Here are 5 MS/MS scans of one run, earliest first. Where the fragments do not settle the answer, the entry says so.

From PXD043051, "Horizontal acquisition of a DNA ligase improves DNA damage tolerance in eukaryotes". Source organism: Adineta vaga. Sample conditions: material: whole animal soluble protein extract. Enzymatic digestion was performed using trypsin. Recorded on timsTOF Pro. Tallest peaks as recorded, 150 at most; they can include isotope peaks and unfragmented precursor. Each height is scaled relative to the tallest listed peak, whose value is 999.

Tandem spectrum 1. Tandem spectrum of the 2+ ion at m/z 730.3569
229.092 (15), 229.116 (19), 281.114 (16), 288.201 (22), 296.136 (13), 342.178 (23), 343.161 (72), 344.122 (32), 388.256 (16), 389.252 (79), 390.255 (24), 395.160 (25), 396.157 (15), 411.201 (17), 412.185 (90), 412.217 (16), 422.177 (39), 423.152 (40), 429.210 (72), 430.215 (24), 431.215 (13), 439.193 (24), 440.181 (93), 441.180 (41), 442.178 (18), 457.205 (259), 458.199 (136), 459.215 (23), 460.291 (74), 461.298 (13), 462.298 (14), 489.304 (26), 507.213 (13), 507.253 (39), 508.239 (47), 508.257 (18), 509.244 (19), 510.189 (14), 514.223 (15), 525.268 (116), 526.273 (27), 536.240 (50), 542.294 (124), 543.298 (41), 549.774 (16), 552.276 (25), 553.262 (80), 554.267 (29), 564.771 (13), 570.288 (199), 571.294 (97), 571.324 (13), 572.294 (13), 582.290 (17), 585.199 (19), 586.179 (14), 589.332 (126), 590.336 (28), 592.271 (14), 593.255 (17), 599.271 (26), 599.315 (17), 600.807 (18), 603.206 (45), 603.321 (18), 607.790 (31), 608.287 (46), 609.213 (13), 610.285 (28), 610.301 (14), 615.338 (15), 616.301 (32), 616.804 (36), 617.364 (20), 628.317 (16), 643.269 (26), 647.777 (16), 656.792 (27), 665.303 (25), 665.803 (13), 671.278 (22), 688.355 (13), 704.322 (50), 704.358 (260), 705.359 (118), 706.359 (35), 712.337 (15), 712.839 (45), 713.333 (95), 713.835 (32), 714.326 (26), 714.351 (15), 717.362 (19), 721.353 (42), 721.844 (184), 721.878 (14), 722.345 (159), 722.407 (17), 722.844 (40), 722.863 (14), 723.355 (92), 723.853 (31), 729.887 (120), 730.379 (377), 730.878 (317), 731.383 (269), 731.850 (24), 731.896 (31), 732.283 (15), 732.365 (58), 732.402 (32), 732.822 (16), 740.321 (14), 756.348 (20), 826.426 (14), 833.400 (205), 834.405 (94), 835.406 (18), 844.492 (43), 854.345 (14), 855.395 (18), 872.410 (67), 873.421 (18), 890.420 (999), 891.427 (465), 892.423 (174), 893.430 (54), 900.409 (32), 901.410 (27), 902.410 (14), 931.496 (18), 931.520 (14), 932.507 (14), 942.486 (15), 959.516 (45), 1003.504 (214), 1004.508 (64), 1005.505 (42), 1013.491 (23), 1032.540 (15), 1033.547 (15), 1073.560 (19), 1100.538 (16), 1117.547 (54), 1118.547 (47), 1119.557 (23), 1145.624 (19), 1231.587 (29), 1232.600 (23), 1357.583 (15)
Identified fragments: 288.201 y_2, 389.252 y_3, 460.291 y_4, 589.332 y_5, 704.358 y_6, 833.400 y_7, 890.420 y_8, 1003.504 y_9, 1117.547 y_10, 1231.587 y_11, 616.301 y_11^2, 229.116 b_2, 343.161 b_3, 457.205 b_4, 570.288 b_5, 756.348 b_7, 571.324 y_5-18, 872.410 y_8-18, 1100.538 y_10-17, 607.790 y_11-17^2, 665.303 y_12-17^2, 439.193 b_4-18, 440.181 b_4-17, 552.276 b_5-18, 553.262 b_5-17, 610.285 b_6-17, 854.345 b_8-17, 429.210 a_4, 542.294 a_5, 721.353 parent-18^2, 721.844 parent-17^2, 229.092 int(NN), 342.178 int(NNL), 344.122 int(S[Formyl]NN), 390.255 y_3+i, 430.215 a_4+i, 431.215 a_4+2i, 441.180 b_4-17+i, 461.298 y_4+i, 543.298 a_5+i, 554.267 b_5-17+i, 571.294 b_5+i, 572.294 b_5+2i, 590.336 y_5+i, 608.287 y_11-17^2+i, 616.804 y_11^2+i, 665.803 y_12-17^2+i, 705.359 y_6+i, 706.359 y_6+2i, 722.345 parent-17^2+i, 722.844 parent-17^2+2i, 834.405 y_7+i, 835.406 y_7+2i, 873.421 y_8-18+i, 891.427 y_8+i, 892.423 y_8+2i, 893.430 y_8+3i, 1004.508 y_9+i, 1005.505 y_9+2i, 1118.547 y_10+i, 1119.557 y_10+2i, 1232.600 y_11+i
Top candidate: LS[Formyl]NNLGEDEATLR
Assignment confidence: 80%
Runners-up: [Formyl]-LSNNLGEDEATLR, 5%
These differ only in where the modification sits.

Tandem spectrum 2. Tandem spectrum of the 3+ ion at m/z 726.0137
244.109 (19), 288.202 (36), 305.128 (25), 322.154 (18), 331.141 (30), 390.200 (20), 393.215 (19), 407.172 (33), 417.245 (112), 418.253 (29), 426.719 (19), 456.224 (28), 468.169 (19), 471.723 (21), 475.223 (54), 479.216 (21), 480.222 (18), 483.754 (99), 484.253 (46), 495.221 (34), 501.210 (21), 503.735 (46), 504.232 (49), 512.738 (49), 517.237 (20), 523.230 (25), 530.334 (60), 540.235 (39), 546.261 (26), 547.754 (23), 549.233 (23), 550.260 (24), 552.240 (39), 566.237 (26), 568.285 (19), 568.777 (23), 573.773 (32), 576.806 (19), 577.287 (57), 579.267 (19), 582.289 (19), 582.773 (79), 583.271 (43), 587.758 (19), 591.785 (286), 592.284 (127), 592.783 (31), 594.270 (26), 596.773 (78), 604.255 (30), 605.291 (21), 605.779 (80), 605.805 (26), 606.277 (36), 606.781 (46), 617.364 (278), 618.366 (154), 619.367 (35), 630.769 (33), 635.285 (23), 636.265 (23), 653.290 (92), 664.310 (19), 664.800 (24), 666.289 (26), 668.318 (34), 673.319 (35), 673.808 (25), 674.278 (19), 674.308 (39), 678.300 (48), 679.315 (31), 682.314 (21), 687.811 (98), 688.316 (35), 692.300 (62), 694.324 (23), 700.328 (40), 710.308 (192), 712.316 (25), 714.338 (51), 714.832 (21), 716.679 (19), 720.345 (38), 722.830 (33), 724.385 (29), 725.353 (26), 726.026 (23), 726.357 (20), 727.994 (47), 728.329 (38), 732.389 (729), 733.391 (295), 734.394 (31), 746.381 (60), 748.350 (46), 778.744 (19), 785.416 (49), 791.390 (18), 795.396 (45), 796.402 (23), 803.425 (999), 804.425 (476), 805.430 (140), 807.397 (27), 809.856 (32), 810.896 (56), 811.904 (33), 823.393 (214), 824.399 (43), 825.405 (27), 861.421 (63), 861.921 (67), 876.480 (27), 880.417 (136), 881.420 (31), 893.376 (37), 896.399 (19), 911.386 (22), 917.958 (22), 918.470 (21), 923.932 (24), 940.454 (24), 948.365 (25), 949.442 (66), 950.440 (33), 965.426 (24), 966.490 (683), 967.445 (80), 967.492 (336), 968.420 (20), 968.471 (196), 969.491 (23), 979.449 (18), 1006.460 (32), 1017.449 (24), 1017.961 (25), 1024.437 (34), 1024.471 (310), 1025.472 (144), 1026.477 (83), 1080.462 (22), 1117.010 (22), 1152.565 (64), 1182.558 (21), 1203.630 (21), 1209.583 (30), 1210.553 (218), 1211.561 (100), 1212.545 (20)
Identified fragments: -
Top candidate: not identified

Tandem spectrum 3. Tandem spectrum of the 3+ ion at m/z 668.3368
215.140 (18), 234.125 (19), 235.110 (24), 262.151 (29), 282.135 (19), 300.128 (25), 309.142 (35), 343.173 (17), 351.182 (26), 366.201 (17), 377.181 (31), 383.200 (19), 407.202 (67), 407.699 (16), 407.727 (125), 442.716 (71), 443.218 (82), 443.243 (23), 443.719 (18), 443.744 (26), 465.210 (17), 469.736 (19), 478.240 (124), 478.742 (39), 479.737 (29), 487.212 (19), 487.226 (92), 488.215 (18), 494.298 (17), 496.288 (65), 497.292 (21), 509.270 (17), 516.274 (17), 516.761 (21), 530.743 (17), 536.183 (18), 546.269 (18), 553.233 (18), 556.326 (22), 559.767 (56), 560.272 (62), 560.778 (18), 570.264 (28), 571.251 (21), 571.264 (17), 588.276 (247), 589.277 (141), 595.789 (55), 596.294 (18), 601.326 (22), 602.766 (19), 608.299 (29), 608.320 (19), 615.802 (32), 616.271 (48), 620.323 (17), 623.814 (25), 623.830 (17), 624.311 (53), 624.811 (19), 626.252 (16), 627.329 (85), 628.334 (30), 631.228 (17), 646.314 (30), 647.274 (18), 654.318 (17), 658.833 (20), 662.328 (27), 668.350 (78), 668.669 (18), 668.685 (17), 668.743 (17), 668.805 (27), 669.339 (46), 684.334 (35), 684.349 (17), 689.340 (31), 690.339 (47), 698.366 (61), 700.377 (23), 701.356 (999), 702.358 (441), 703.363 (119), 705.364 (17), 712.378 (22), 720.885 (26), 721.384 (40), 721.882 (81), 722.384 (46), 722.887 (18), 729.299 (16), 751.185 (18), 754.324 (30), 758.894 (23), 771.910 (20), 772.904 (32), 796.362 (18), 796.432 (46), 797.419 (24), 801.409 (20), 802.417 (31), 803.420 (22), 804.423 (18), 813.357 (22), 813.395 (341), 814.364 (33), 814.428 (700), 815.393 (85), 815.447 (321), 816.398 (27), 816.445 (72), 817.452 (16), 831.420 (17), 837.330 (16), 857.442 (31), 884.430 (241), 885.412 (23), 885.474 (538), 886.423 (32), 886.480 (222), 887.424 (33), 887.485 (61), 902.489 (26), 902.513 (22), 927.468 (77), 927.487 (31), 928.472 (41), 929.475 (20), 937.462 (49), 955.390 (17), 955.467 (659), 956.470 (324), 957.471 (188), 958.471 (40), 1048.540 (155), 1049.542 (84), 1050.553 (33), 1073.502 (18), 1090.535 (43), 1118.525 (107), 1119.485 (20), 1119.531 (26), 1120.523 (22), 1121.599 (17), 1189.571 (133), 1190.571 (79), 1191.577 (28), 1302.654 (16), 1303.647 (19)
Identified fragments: 262.151 y_2, 487.226 y_4, 588.276 y_5, 701.356 y_6, 351.182 y_6^2, 814.428 y_7, 407.727 y_7^2, 885.474 y_8, 443.243 y_8^2, 1048.540 y_9, 383.200 b_3, 496.288 b_4, 627.329 b_5, 698.366 b_6, 813.395 b_7, 407.202 b_7^2, 884.430 b_8, 442.716 b_8^2, 955.467 b_9, 478.240 b_9^2, 1118.525 b_10, 559.767 b_10^2, 1189.571 b_11, 1302.654 b_12, 758.894 b_14^2, 235.110 y_4-18^2, 570.264 y_5-18, 571.251 y_5-17, 684.334 y_6-17, 796.432 y_7-18, 797.419 y_7-17, 796.362 b_7-17, 937.462 b_9-18, 927.468 a_9, 1090.535 a_10, 662.328 parent-18^3, 215.140 int(LT), 377.181 int(AAYA), 443.744 y_8^2+i, 478.742 b_9^2+i, 497.292 b_4+i, 560.272 b_10^2+i, 560.778 b_10^2+2i, 571.264 y_5-18+i, 589.277 y_5+i, 628.334 b_5+i, 702.358 y_6+i, 703.363 y_6+2i, 886.480 y_8+i, 887.485 y_8+2i, 928.472 a_9+i, 929.475 a_9+2i, 956.470 b_9+i, 957.471 b_9+2i, 958.471 b_9+3i, 1049.542 y_9+i, 1050.553 y_9+2i, 1119.531 b_10+i, 1190.571 b_11+i, 1191.577 b_11+2i, 1303.647 b_12+i
Top candidate: RPEIMADAAYAILTQD[Dehydrated]SR
Assignment confidence: 50%
Runners-up: RPEIMADAAYAILT[Dehydrated]QDSR, 25%; RPEIMADAAYAILTQDS[Dehydrated]R, 10%; other, 15%
These differ only in where the modification sits.

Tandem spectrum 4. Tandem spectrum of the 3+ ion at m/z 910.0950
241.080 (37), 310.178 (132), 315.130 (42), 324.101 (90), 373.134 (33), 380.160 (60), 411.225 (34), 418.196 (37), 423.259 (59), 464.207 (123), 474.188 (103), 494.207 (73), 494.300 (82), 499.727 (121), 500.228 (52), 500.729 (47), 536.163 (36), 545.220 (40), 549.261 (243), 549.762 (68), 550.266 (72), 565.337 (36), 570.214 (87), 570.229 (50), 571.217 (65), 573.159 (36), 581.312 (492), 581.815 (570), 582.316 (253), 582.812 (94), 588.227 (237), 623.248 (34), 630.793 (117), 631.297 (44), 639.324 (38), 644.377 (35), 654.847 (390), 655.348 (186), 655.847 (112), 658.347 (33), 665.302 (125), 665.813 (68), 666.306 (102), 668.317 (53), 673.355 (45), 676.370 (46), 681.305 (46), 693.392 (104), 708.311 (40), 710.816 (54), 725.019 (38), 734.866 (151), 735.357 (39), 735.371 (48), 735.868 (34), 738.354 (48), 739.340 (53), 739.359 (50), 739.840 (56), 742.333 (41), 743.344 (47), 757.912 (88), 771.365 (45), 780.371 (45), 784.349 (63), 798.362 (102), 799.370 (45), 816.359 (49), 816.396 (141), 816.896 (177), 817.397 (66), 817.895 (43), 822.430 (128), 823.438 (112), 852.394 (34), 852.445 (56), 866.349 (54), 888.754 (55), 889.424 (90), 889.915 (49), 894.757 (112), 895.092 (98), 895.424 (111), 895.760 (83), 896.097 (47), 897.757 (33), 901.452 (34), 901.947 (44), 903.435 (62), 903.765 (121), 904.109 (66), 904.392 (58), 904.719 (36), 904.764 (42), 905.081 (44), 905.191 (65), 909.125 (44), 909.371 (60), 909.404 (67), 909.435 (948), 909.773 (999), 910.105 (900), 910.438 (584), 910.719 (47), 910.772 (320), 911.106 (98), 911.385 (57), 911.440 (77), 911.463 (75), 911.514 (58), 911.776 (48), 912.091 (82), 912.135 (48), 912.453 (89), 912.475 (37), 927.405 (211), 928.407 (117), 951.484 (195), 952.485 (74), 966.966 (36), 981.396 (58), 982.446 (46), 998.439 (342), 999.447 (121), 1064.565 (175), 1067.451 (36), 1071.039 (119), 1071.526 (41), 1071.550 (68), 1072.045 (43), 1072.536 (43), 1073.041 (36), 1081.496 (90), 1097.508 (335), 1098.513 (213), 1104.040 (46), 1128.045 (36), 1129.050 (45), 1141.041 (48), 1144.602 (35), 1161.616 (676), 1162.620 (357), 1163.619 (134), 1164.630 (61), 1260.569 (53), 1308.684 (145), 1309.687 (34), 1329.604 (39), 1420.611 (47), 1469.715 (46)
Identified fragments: -
Top candidate: no peptide assigned

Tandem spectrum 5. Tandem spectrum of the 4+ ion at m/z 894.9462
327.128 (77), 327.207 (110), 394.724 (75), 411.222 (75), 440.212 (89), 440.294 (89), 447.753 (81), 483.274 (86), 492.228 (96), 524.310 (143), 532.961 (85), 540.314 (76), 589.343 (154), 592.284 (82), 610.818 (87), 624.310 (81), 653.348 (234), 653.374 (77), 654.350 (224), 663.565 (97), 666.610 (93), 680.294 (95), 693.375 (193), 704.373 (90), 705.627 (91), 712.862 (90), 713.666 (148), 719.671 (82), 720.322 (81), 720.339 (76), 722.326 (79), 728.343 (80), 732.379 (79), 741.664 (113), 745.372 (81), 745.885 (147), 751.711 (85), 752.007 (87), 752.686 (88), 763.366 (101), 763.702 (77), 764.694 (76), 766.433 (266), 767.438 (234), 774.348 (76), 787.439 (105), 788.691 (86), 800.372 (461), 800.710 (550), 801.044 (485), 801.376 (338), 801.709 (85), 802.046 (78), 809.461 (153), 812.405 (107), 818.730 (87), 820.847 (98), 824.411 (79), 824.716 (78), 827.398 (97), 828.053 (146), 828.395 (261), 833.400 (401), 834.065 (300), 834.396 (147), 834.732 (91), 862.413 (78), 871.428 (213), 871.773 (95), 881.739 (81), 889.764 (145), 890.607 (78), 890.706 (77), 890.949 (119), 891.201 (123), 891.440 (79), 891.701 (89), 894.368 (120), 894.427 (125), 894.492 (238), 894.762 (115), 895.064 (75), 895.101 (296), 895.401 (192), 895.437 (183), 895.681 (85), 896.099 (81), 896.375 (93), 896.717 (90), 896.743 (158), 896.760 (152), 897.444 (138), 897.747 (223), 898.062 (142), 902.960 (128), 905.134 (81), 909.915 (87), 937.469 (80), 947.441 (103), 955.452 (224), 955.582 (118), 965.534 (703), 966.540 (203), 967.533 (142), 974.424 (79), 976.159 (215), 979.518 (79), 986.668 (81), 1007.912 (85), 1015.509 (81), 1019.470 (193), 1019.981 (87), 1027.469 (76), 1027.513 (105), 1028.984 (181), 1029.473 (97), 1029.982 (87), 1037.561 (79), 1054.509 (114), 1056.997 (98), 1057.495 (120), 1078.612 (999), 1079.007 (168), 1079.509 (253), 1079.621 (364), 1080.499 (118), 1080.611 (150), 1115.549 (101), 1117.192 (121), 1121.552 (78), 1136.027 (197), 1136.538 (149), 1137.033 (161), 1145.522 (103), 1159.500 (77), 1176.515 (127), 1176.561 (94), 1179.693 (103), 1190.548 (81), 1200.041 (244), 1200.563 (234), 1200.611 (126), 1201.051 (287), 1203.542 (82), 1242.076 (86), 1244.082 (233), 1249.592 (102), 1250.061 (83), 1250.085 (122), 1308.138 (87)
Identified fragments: 411.222 y_3, 524.310 y_4, 653.348 y_5, 766.433 y_6, 447.753 y_7^2, 965.534 y_8, 483.274 y_8^2, 1078.612 y_9, 589.343 y_10^2, 653.374 y_11^2, 1027.513 y_27^3, 327.207 b_3, 440.294 b_4, 745.372 b_14^2, 955.452 b_18^2, 1028.984 b_19^2, 1079.509 b_20^2, 1200.563 b_22^2, 1250.061 b_23^2, 871.428 b_24^3, 890.706 parent-17^4, 767.438 y_6+i, 890.949 parent-17^4+i, 891.201 parent-17^4+2i, 966.540 y_8+i, 1079.621 y_9+i
Top candidate: LVNLGC[Carbamidomethyl]AHGHPSFVMSN[Deamidated]SFTNQVLAQIELYTK
Assignment confidence: 55%
Runners-up: LVNLGC[Carbamidomethyl]AHGHPSFVMSNSFTNQVLAQIELYTK as its M+1 isotope, 10%; LVNLGC[Carbamidomethyl]AHGHPSFVMSNSFTNQ[Deamidated]VLAQIELYTK, 10%; LVNLGC[Carbamidomethyl]AHGHPSFVMSNSFTN[Deamidated]QVLAQIELYTK, 5%; other, 20%